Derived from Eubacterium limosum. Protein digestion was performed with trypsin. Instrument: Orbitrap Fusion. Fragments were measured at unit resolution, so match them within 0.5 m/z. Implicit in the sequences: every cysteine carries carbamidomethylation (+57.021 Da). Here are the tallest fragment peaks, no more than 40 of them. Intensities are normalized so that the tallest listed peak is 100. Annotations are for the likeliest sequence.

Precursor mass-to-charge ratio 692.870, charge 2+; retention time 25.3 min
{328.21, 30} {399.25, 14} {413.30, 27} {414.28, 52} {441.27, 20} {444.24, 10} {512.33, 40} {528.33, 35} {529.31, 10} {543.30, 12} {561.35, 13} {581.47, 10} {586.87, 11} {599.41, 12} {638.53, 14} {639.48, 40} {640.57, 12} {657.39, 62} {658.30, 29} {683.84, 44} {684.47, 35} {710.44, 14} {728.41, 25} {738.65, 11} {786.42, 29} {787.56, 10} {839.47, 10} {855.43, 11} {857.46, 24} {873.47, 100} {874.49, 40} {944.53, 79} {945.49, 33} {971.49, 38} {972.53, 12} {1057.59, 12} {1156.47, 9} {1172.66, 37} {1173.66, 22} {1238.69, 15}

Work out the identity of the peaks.
y4 (414.28); y5 (528.33); y6 (657.39); y7 (786.42); y8 (873.47); y9 (944.53); y10 (1057.59); y11 (1172.66); y11++ (586.87); b3 (328.21); b4 (441.27); b5 (512.33); b6 (599.41); b7 (728.41); b8 (857.46); b9 (971.49); b12 (1238.69); y8-H2O (855.43); b7-H2O (710.44); b8-H2O (839.47); a4 (413.30); parent-H2O++ (683.84); y6 13C (658.30); y7 13C (787.56); y8 13C (874.49); y9 13C (945.49); b9 13C (972.53); y11 13C (1173.66)

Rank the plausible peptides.
IVDIASEENPGLK, near certain, 99%